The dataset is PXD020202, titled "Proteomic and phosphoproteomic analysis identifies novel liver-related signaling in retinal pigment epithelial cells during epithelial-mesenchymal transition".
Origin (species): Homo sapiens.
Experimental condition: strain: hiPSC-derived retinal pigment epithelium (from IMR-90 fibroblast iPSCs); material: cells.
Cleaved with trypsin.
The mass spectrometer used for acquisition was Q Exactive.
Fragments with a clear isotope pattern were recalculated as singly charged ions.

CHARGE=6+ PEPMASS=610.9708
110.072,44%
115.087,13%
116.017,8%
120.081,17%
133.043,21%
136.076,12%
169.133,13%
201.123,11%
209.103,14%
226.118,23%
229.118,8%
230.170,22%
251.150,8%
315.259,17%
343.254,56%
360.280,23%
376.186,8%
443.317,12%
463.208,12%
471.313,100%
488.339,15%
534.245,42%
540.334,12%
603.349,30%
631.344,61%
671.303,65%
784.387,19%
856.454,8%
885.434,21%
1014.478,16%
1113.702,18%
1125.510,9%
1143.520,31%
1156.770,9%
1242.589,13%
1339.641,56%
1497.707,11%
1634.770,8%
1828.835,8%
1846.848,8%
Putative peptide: [TMT6plex]-LQC[Carbamidomethyl]PQVDLFYLHAPDHGTPVEETLHAC[Carbamidomethyl]QR (99%)
Chemical formula: C158[13C]4H247N44[15N]O48S2 | Theoretical neutral mass: 3659.7816 Da | Bonds covered: 16 of 28 | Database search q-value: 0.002 | Protein: Aflatoxin B1 aldehyde reductase member 2 (AKR7A2, O43488) | Residues: 130-158
Ions assigned:
110.072,44% = imm. H
115.087,13% = none
116.017,8% = none
120.081,17% = imm. F
133.043,21% = imm. C(cam)
136.076,12% = imm. Y
169.133,13% = none
201.123,11% = internal DL-CO
209.103,14% = internal HA
226.118,23% = internal PQ
229.118,8% = internal DL
230.170,22% = intact tag
251.150,8% = internal LH
315.259,17% = a1
343.254,56% = b1
360.280,23% = none
376.186,8% = internal DLF
443.317,12% = a2
463.208,12% = y3
471.313,100% = b2
488.339,15% = none
534.245,42% = y4
540.334,12% = none
603.349,30% = a3
631.344,61% = b3
671.303,65% = y5
784.387,19% = y6
856.454,8% = b5
885.434,21% = y7
1014.478,16% = y8
1113.702,18% = none
1125.510,9% = y9-H2O
1143.520,31% = y9
1156.770,9% = none
1242.589,13% = y10
1339.641,56% = y11
1497.707,11% = y13
1634.770,8% = y14
1828.835,8% = y16-H2O
1846.848,8% = y16